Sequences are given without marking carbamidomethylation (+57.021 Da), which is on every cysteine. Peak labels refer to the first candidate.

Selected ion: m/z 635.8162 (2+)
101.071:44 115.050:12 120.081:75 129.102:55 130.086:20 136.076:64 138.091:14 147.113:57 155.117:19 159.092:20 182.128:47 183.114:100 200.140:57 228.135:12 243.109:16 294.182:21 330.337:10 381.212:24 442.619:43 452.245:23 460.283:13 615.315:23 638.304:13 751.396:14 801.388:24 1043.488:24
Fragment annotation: [(147.11, "y1 +K"), (294.18, "y2 +F"), (381.21, "y3 +S"), (452.25, "y4 +A"), (615.32, "y5 +Y"), (801.39, "y6 +W"), (1043.49, "y9 +GGQ"), (228.14, "b2 +QV"), (129.10, "y1-18"), (130.09, "y1-17"), (638.30, "b6-18"), (101.07, "a1"), (200.14, "a2"), (115.05, "internal GG"), (243.11, "internal GGQ"), (120.08, "Imm-F"), (136.08, "Imm-Y"), (159.09, "Imm-W")]
Best match: QVGGQWYASFK 99%
Elemental formula: C60H83N15O16
Share of listed intensity explained: 69%
Cleavages seen: 7 of 10
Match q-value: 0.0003
Source protein: Lipoprotein (HMPREF9195_02205, A0AA87NPY4)
Observed mass: 1269.618 Da
Residues whose order the peaks leave open: Q1-V2, G3-Q5

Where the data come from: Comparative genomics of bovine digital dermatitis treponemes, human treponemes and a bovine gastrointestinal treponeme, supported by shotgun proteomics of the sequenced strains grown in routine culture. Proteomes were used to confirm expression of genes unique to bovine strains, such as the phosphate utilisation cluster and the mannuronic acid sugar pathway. The sample: material: cell pellet. Proteins were digested with trypsin. Measurements were performed with Q Exactive as the instrument.